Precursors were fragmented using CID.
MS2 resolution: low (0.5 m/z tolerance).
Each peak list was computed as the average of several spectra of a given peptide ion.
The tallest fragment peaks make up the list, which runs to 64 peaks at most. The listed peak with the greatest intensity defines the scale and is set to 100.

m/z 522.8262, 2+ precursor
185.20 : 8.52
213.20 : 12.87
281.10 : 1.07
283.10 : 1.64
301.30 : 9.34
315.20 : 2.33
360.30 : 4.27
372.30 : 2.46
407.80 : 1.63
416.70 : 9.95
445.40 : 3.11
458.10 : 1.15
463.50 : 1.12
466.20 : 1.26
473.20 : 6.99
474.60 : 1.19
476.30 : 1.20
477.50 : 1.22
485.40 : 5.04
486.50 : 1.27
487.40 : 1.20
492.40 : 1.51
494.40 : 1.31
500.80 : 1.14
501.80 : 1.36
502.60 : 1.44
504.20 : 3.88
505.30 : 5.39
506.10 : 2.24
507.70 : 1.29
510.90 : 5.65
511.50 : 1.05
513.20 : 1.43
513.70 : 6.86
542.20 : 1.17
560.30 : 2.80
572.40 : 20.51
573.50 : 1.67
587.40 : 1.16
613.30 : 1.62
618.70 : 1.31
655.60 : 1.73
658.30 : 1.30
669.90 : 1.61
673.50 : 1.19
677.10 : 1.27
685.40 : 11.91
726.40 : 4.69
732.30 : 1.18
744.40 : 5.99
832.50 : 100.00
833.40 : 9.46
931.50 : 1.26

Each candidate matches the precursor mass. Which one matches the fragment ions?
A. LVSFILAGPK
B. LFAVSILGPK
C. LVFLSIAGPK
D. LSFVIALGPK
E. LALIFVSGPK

C = LVFLSIAGPK.

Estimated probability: 99%
Interpreted peaks: a_2+ 185.20; b_2+ 213.20; y_3+ 301.30; b_3+ 360.30; y_4+ 372.30; y_8++ 416.70; a_4+ 445.40; b_4+ 473.20; y_5+ 485.40; y_5+ M+1 486.50; b_5+ 560.30; y_6+ 572.40; y_6+ M+1 573.50; y_7+ 685.40; b_7-H2O+ 726.40; b_7+ 744.40; y_8+ 832.50; y_8+ M+1 833.40